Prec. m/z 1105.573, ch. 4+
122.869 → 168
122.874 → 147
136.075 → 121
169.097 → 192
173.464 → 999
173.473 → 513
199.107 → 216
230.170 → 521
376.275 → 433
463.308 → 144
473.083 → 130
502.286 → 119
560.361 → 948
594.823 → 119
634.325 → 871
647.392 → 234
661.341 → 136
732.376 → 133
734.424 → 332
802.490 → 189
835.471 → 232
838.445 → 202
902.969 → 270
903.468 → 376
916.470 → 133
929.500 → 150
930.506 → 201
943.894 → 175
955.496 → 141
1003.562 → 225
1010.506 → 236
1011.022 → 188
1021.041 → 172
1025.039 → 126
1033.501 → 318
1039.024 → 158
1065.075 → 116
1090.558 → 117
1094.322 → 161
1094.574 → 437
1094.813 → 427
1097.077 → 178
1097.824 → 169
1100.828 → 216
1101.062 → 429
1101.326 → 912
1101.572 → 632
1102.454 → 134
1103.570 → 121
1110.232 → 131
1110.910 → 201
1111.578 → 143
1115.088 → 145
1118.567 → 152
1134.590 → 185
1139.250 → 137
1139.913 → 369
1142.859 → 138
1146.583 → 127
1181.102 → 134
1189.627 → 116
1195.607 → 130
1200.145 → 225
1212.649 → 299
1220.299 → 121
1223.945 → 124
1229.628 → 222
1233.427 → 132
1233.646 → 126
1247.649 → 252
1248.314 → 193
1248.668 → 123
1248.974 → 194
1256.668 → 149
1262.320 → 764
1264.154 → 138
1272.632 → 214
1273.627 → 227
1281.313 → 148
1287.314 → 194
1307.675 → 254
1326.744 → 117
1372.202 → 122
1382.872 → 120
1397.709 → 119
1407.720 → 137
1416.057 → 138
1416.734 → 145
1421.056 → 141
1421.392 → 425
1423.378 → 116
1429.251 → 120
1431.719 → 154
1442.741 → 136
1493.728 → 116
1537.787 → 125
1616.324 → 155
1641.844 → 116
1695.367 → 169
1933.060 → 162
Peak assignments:
y1 +K[TMT6plex]: 376.275
y2 +S: 463.308
y3 +P: 560.361
y4 +S: 647.392
y5 +S: 734.424
y6 +T: 835.471
y8 +PA: 1003.562
y8^2+: 502.286
y18^2+: 1021.041
y20^2+ +TS: 1115.088
y22^2+ +GI: 1200.145
y23^2+ +Q: 1264.154
y24^2+ +S: 1307.675
y25^2+ +E: 1372.202
y34^3+: 1262.320
b4: 634.325
b9^2+: 594.823
b13^2+: 838.445
b14^2+ +E: 902.969
b16^2+ +SQ: 1010.506
b17^2+ +G: 1039.024
b29^3+: 1110.232
b30^3+ +S: 1139.250
b20-17^2+: 1181.102
b21-17^2+: 1229.628
parent-18^4+: 1100.828
parent-17^4+: 1101.062
imm Y: 136.075
whole tag: 230.170
b14^2+ M+1: 903.468
Potential peptides:
1. [TMT6plex]-TSTDTRPVTPNYLESQGITSPNRPNTTGLSPATSSPSK[TMT6plex] as its M+1 isotope 0.65
2. [TMT6plex]-TSTDTRPVTPNYLESQ[Deamidated]GITSPNRPNTTGLSPATSSPSK[TMT6plex] 0.05

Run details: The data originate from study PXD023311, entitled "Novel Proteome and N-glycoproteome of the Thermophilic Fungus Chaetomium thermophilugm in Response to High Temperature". The sample analysed here came from Thermochaetoides thermophila. Recorded for this sample: strain: CGMCC 3.17990; material: mycelium; medium: CCM medium; time: 3 days growth; temperature: 30, 50 and 55 °C mixed in one TMT set; fraction: 3. Digest: trypsin. Precursors were fragmented using HCD; instrument: Q Exactive Plus.